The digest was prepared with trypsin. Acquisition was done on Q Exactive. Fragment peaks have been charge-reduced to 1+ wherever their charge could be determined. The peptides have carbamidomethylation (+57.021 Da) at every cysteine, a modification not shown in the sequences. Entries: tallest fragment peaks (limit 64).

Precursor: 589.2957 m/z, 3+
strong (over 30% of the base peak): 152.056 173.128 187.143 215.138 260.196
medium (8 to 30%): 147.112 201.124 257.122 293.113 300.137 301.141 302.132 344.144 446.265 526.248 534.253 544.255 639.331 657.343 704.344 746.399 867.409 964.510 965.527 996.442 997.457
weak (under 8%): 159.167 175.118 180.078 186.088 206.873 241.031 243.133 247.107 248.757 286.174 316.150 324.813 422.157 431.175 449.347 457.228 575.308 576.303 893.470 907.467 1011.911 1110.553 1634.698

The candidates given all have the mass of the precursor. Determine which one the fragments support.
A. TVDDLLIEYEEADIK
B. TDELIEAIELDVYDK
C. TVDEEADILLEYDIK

A, peptide TVDDLLIEYEEADIK. Series b and y, matched ions: 12 for A, 1 for B and 4 for C.

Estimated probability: 0.99
Peak identities: 147.112 -> y1 | 173.128 -> a2 | 201.124 -> b2 | 260.196 -> y2 | 316.150 -> b3 | 344.144 -> internal DDL | 422.157 -> internal EYE | 431.175 -> b4 | 446.265 -> y4 | 457.228 -> internal DDLL | 526.248 -> b5-H2O | 544.255 -> b5 | 575.308 -> y5 | 639.331 -> b6-H2O | 657.343 -> b6 | 704.344 -> y6 | 867.409 -> y7 | 996.442 -> y8